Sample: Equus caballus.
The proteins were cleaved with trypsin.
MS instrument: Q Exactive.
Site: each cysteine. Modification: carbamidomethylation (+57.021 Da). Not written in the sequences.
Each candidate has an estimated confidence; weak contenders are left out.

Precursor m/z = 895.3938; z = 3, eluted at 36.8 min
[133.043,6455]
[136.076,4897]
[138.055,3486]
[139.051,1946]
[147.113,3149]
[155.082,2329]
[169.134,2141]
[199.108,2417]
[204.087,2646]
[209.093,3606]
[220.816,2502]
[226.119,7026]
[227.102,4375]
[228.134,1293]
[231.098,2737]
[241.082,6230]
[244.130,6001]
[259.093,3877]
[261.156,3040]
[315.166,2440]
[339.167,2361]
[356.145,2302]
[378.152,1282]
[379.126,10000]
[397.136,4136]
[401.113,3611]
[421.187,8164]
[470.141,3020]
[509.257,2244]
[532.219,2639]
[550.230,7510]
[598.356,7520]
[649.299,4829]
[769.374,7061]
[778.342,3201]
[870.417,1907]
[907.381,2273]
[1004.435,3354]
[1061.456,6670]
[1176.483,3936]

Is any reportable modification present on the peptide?
No.

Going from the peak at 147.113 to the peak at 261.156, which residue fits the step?
The gap is 114.043, which matches asparagine (N), residue mass 114.043.

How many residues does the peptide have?
Length: 23 residues.

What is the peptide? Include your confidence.
DKATFGCHDTYVLDGPEEVECNK
ID confidence: 0.99

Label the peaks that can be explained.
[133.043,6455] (imm C(cam))
[136.076,4897] (imm Y)
[138.055,3486] (?)
[139.051,1946] (?)
[147.113,3149] (y1)
[155.082,2329] (GP internal)
[169.134,2141] (?)
[199.108,2417] (?)
[204.087,2646] (?)
[209.093,3606] (?)
[220.816,2502] (?)
[226.119,7026] (b2-H2O)
[227.102,4375] (b2-NH3)
[228.134,1293] (?)
[231.098,2737] (EE-CO internal)
[241.082,6230] (EE-H2O internal)
[244.130,6001] (b2)
[259.093,3877] (EE internal)
[261.156,3040] (y2)
[315.166,2440] (b3)
[339.167,2361] (?)
[356.145,2302] (PEE internal)
[378.152,1282] (?)
[379.126,10000] (?)
[397.136,4136] (?)
[401.113,3611] (?)
[421.187,8164] (y3)
[470.141,3020] (?)
[509.257,2244] (?)
[532.219,2639] (y4-H2O)
[550.230,7510] (y4)
[598.356,7520] (?)
[649.299,4829] (y5)
[769.374,7061] (?)
[778.342,3201] (y6)
[870.417,1907] (?)
[907.381,2273] (y7)
[1004.435,3354] (y8)
[1061.456,6670] (y9)
[1176.483,3936] (y10)

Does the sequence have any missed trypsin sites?
The sequence shows 1: after K2.

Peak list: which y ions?
y1, y2, y3, y4, y5, y6, y7, y8, y9 and y10.

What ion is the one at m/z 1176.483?
It is y10 at m/z 1176.483: the last 10 residues (DGPEEVECNK), charge 1+.